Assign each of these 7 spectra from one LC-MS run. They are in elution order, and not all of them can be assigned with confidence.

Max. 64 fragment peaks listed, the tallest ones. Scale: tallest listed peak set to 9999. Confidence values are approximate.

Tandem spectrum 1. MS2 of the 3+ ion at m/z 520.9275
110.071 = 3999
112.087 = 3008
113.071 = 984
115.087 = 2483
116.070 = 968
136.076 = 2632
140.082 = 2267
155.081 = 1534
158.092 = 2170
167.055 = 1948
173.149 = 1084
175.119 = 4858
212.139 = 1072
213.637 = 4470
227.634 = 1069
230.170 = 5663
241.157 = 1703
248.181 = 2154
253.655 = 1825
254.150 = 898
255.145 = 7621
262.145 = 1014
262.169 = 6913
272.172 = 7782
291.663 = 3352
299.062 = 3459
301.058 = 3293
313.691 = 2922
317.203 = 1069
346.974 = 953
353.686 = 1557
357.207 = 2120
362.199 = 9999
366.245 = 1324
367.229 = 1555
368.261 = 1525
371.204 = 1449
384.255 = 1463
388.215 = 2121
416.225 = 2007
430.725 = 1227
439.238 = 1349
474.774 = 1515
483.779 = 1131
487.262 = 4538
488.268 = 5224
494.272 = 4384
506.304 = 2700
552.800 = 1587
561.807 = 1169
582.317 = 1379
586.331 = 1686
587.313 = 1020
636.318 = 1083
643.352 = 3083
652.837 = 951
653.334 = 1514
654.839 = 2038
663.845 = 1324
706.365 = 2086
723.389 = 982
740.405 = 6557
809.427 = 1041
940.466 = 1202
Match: [TMT6plex]-HRMS[Phospho]PGVAGSPR
Match confidence: near certain
Monoisotopic mass: 1559.7595 Da | Observed mass: 1559.761 Da | Residues the ladder does not order: M3-S4, G9-S10
Explained peaks:
b4-H3PO4^2: 362.199
y2: 272.172
y2-NH3: 255.145
b2^2: 262.169
y8: 740.405
tag ion: 230.170
p-H3PO4^3: 488.268
y1: 175.119
y5: 487.262
immonium H: 110.071
y7: 643.352
immonium R-NH3: 112.087
b2-NH3: 506.304
y1-NH3: 158.092
y4: 416.225
b2-NH3^2: 253.655
y6: 586.331
b9-H3PO4^2: 552.800
b1: 367.229
internal-PG: 155.081
b6-H3PO4^2: 439.238
y10-H3PO4: 940.466
y9-H3PO4: 809.427
b4-H3PO4: 723.389
internal-PGV: 254.150

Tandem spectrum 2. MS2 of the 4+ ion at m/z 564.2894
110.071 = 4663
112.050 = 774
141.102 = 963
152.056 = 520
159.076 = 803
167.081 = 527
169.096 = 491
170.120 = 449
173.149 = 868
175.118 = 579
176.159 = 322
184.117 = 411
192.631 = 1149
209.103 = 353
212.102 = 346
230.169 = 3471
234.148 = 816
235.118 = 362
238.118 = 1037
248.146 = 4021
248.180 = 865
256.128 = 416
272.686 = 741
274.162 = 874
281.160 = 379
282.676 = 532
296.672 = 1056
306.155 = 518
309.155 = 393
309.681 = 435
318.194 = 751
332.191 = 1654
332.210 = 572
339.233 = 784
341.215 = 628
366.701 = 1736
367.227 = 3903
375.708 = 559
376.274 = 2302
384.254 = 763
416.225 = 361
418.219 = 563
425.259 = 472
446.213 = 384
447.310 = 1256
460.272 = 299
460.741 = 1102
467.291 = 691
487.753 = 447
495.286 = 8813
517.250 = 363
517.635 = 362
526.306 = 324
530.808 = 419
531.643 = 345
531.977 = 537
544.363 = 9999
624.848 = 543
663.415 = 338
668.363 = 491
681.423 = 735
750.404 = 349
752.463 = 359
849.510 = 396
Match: [TMT6plex]-HQPASASSTAAS[Phospho]PAHPAK[TMT6plex]
Match confidence: likely
Not ruled out: [TMT6plex]-HQPASASST[Phospho]AASPAHPAK[TMT6plex] [long shot]; [TMT6plex]-HQPASASS[Phospho]TAASPAHPAK[TMT6plex] [long shot]
Too few site-determining ions to place the modification firmly.
Observed mass: 2253.128 Da
Explained peaks (top candidate):
y3: 544.363
b2: 495.286
immonium H: 110.071
b2^2: 248.146
b1: 367.227
tag ion: 230.169
y1: 376.274
b5-H2O^2: 366.701
b4^2: 332.191
y2: 447.310
b3^2: 296.672
internal-PAS-H2O: 238.118
internal-PA-CO: 141.102
internal-AS: 159.076
a1: 339.233
y3^2: 272.686
y4: 681.423
a2: 467.291
y4^2: 341.215
b5^2: 375.708
y11-H3PO4^2: 624.848
internal-PAH: 306.155
internal-PA: 169.096
y12-H3PO4^2: 668.363
y6^2: 425.259
y9-H3PO4^2: 530.808
internal-PAS: 256.128
b1^2: 184.117
y6: 849.510
internal-HP: 235.118
y5: 752.463
internal-AH: 209.103
b5: 750.404
y4-H2O: 663.415

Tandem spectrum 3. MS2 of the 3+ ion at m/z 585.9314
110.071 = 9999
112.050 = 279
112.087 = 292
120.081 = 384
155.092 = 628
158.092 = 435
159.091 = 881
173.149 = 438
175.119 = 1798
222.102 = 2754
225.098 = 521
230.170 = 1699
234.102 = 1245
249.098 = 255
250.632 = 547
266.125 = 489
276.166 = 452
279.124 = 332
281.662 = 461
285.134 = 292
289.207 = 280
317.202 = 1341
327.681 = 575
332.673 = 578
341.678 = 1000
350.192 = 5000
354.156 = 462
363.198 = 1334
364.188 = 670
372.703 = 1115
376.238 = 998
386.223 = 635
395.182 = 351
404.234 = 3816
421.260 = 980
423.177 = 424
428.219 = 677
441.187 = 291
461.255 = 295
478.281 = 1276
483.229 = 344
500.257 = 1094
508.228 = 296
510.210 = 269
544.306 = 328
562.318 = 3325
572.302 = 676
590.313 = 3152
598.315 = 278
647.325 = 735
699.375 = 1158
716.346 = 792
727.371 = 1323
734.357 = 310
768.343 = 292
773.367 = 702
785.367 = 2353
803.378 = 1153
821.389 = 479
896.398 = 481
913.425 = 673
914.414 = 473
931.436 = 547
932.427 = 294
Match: [TMT6plex]-SSWHQS[Phospho]SFHSTR
Match confidence: likely
Not ruled out: [TMT6plex]-SSWHQSS[Phospho]FHSTR [long shot]
Too few site-determining ions to place the modification firmly.
Observed mass: 1754.772 Da
Explained peaks (top candidate):
immonium H: 110.071
b2: 404.234
a3: 562.318
b3: 590.313
y1: 175.119
tag ion: 230.170
b1: 317.202
y3: 363.198
b4: 727.371
a4: 699.375
y7-H3PO4: 803.378
y4: 500.257
a2: 376.238
immonium W: 159.091
y6-H2O: 716.346
y5: 647.325
b5^2: 428.219
b3-H2O: 572.302
b4^2: 364.188
b2-H2O: 386.223
y8-H3PO4: 931.436
y4^2: 250.632
internal-HS: 225.098
internal-HQ: 266.125
y2: 276.166
y1-NH3: 158.092
immonium F: 120.081
y4-NH3: 483.229
y6: 734.357
internal-FH: 285.134
immonium R-NH3: 112.087
a1: 289.207

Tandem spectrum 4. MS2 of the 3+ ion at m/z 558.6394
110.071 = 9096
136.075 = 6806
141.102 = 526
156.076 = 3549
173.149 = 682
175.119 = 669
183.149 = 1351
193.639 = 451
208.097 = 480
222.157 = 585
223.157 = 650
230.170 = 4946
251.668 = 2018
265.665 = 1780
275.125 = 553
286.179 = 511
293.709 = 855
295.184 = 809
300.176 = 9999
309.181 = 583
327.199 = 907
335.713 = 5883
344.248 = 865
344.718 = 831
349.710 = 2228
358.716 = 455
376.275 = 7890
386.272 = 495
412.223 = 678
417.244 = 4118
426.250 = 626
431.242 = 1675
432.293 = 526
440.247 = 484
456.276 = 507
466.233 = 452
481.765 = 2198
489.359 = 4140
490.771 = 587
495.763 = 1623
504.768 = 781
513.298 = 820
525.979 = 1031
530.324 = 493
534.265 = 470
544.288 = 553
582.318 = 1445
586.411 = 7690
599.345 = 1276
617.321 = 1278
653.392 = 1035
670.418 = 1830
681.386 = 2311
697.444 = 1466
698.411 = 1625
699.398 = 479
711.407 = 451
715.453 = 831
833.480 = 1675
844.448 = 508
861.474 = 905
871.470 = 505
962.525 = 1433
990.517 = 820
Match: [TMT6plex]-RSGS[Phospho]VYEPLK[TMT6plex]
Match confidence: near certain
Monoisotopic mass: 1672.8955 Da | Observed mass: 1672.896 Da | Residues the ladder does not order: S2-G3, S4-Y6
Explained peaks:
b4-H3PO4^2: 300.176
y1: 376.275
y3: 586.411
immonium Y: 136.075
tag ion: 230.170
y2: 489.359
b5-H3PO4^2: 349.710
b3^2: 265.665
b6-H3PO4^2: 431.242
b5-H3PO4: 698.411
b7-H3PO4^2: 495.763
y4-H2O: 697.444
b4-H3PO4: 599.345
p-H3PO4^3: 525.979
b6-H3PO4: 861.474
y3^2: 293.709
y4: 715.453
b3-NH3: 513.298
b7-H3PO4: 990.517
b8-H3PO4^2: 544.288
b2-NH3: 456.276
b1: 386.272
b3: 530.324
b1^2: 193.639

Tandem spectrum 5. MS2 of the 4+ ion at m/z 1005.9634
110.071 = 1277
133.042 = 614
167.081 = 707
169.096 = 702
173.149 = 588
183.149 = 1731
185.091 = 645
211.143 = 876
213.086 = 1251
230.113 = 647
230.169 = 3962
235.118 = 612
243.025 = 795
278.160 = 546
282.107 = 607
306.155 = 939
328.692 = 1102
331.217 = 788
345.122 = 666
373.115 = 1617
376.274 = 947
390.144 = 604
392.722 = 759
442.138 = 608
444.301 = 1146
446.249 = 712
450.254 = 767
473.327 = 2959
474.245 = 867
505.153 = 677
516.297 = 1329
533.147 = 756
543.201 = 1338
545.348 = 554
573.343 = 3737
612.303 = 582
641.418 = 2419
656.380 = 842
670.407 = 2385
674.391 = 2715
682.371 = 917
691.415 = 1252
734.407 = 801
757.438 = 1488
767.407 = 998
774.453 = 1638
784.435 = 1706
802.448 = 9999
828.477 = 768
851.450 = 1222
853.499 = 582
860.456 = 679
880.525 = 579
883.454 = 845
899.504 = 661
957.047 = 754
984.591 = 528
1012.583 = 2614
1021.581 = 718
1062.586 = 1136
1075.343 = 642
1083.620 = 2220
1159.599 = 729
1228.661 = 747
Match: [TMT6plex]-TLETQPLAPDC[Carbamidomethyl]C[Carbamidomethyl]PSDQDPAPAHPSPHAS[Phospho]PM[Oxidation]NK[TMT6plex]
Match confidence: toss-up
Not ruled out: [TMT6plex]-TLETQPLAPDC[Carbamidomethyl]C[Carbamidomethyl]PSDQDPAPAHPS[Phospho]PHASPM[Oxidation]NK[TMT6plex] [long shot]
Too few site-determining ions to place the modification firmly.
Observed mass: 4019.824 Da
Explained peaks (top candidate):
b5: 802.448
tag ion: 230.169
b3: 573.343
b4: 674.391
b7: 1012.583
y4-CH4SO: 670.407
b8: 1083.620
b5-H2O: 784.435
a5: 774.453
internal-PDC[Carbamidomethyl]: 373.115
internal-PSDQD: 543.201
immonium H: 110.071
b2: 444.301
y1: 376.274
internal-PAH: 306.155
internal-PAPAH: 474.245
y15-H3PO4^2: 883.454
b4-H2O: 656.380
y4: 734.407
b1: 331.217
internal-PDC[Carbamidomethyl]C[Carbamidomethyl]: 533.147
internal-C[Carbamidomethyl]C[Carbamidomethyl]PS: 505.153
internal-C[Carbamidomethyl]PS: 345.122
b6: 899.504
immonium C(cam): 133.042
a3: 545.348
a7: 984.591

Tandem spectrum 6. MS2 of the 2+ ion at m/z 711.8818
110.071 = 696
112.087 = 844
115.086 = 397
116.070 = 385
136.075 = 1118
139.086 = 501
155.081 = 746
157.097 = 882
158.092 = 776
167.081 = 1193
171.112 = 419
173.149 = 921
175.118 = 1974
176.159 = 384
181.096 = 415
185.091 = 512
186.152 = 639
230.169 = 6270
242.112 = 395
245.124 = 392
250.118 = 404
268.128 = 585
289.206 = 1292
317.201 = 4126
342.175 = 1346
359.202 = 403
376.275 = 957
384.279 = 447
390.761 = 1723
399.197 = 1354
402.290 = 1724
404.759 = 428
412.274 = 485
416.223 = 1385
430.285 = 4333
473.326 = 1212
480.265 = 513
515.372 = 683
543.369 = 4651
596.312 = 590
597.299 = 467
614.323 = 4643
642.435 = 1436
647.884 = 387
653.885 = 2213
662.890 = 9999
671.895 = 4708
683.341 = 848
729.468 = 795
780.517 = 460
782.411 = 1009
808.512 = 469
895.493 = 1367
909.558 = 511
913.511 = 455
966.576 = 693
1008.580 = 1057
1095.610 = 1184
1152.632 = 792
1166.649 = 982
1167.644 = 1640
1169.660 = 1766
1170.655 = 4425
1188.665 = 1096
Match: [TMT6plex]-SILVS[Phospho]PTGPSR
Match confidence: near certain
Monoisotopic mass: 1421.7482 Da | Observed mass: 1421.749 Da | Residues the ladder does not order: P6-T7, P9-S10
Explained peaks:
p-H3PO4^2: 662.890
tag ion: 230.169
b3: 543.369
y6: 614.323
b2: 430.285
b1: 317.201
y1: 175.118
a2: 402.290
b4: 642.435
y4: 416.223
y9-H3PO4: 895.493
y4-NH3: 399.197
y3-NH3: 342.175
a1: 289.206
internal-PS-H2O: 167.081
y10-H3PO4: 1008.580
y8-H3PO4: 782.411
internal-PS-CO: 157.097
y7-H3PO4: 683.341
immonium R-NH3: 112.087
y1-NH3: 158.092
internal-GP: 155.081
b8-H3PO4: 966.576
a3: 515.372
y6-H2O: 596.312
internal-PS: 185.091
b7-H3PO4: 909.558
b2-H2O: 412.274
b6-H3PO4: 808.512
y6-NH3: 597.299
y3: 359.202
internal-GPS: 242.112
y2-NH3: 245.124

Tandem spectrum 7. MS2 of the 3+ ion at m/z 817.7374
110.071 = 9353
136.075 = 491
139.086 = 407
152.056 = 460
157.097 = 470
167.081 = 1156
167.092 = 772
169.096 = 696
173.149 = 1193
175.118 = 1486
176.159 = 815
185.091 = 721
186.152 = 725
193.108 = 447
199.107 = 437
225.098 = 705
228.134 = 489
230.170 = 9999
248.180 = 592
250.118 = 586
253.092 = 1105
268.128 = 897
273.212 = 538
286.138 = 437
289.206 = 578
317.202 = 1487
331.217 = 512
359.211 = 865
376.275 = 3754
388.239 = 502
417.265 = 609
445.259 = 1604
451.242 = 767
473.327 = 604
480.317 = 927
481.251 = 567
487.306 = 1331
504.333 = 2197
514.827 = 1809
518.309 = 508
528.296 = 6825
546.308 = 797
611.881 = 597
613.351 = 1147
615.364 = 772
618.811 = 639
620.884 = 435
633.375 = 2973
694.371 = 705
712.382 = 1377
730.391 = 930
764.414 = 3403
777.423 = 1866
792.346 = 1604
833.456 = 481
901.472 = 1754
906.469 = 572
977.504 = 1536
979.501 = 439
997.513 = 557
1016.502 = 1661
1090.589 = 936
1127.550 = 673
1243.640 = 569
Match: [TMT6plex]-SQTPS[Phospho]PSTLNIDHMEQK[TMT6plex]
Match confidence: long shot
Not ruled out: [TMT6plex]-SQTPSPS[Phospho]TLNIDHMEQK[TMT6plex] [long shot]; [TMT6plex]-SQT[Phospho]PSPSTLNIDHMEQK[TMT6plex] [long shot]; [TMT6plex]-SQTPSPST[Phospho]LNIDHMEQK[TMT6plex] [long shot]
Too few site-determining ions to place the modification firmly.
Observed mass: 2450.190 Da
Explained peaks (top candidate):
tag ion: 230.170
immonium H: 110.071
b3-H2O: 528.296
y1: 376.275
y4: 764.414
y3: 633.375
y2: 504.333
y5: 901.472
y6: 1016.502
b2: 445.259
b5-H2O: 792.346
b1: 317.202
b5-H3PO4: 712.382
y2-NH3: 487.306
internal-PS-H2O: 167.081
internal-DH: 253.092
internal-PST-H2O: 268.128
b3: 546.308
y3-H2O: 615.364
y5^2: 451.242
internal-PS: 185.091
internal-DH-CO: 225.098
a2: 417.265
a1: 289.206
b8-H3PO4: 997.513
a3: 518.309
internal-LN: 228.134
internal-PS-CO: 157.097
internal-TP: 199.107
internal-PST: 286.138

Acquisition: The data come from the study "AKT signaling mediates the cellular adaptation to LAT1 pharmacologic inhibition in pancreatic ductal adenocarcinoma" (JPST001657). Sample source (organism): Homo sapiens. Peptides were generated by digestion with trypsin. The data come from Q Exactive.